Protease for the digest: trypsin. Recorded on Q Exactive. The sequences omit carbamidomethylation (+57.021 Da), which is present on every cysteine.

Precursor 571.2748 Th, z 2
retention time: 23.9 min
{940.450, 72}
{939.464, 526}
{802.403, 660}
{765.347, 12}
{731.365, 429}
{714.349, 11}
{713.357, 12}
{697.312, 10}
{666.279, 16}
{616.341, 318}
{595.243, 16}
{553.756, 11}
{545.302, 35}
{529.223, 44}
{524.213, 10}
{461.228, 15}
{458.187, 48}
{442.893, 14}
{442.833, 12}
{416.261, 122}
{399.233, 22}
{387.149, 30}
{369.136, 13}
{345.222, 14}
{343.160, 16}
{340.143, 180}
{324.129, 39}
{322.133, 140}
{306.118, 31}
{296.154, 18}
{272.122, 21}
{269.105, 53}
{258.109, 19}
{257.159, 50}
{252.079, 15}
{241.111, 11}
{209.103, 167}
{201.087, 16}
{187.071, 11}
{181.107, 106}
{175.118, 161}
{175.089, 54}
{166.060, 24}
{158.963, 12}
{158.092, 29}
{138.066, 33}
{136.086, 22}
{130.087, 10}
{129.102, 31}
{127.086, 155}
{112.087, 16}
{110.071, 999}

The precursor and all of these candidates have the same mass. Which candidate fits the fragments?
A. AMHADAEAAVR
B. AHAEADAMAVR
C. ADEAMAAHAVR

Answer A: AMHADAEAAVR. The number of matched b and y ions is 9 for A, 5 for B and 4 for C.

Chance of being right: 0.99
Assigned peaks: [(175.118, "y1"), (345.222, "y3"), (416.261, "y4"), (545.302, "y5"), (616.341, "y6"), (731.365, "y7"), (802.403, "y8"), (939.464, "y9"), (340.143, "b3"), (158.092, "y1-NH3"), (257.159, "y2-NH3"), (399.233, "y4-NH3"), (713.357, "y7-H2O"), (461.228, "y9-H2O^2+"), (322.133, "b3-H2O"), (175.089, "a2"), (181.107, "int. HA-CO"), (187.071, "int. AD"), (201.087, "int. AE"), (209.103, "int. HA"), (241.111, "int. MH-CO"), (258.109, "int. ADA"), (269.105, "int. MH"), (272.122, "int. AEA"), (324.129, "int. HAD"), (343.160, "int. AEAA"), (387.149, "int. ADAE"), (110.071, "H immonium"), (112.087, "R-NH3 immonium")]